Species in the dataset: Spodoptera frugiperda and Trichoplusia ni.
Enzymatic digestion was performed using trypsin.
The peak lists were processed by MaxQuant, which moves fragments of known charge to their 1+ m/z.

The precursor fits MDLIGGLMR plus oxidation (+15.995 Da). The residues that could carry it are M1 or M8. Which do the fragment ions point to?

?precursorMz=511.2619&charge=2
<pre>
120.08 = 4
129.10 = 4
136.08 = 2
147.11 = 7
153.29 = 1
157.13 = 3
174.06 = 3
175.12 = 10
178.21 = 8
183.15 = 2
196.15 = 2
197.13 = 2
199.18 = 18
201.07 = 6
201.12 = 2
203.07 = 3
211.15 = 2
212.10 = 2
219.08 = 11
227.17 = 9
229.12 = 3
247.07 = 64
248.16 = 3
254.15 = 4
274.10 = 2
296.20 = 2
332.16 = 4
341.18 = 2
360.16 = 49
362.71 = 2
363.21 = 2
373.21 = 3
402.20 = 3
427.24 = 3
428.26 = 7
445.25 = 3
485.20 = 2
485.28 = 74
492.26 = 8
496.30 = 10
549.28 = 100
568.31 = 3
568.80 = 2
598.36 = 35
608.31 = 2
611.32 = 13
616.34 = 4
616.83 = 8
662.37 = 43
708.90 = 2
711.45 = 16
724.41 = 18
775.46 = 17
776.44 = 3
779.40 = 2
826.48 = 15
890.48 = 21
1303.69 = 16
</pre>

The site is M8: MDLIGGLM(ox)R. The site that agrees with b2 at 247.07, b3 at 360.16 and y5 at 549.28 is M8 and not M1.

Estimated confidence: secure
Peaks accounted for:
- y1, 175.12
- y4, 492.26
- y5, 549.28
- y6, 662.37
- y7, 775.46
- y8, 890.48
- b2, 247.07
- b3, 360.16
- y4-CH4SO, 428.26
- y5-CH4SO, 485.28
- y6-CH4SO, 598.36
- y7-CH4SO, 711.45
- y8-CH4SO, 826.48
- a2, 219.08
- a3, 332.16
- internal LI-CO, 199.18
- internal DL-CO, 201.12
- internal LI, 227.17
- internal DL, 229.12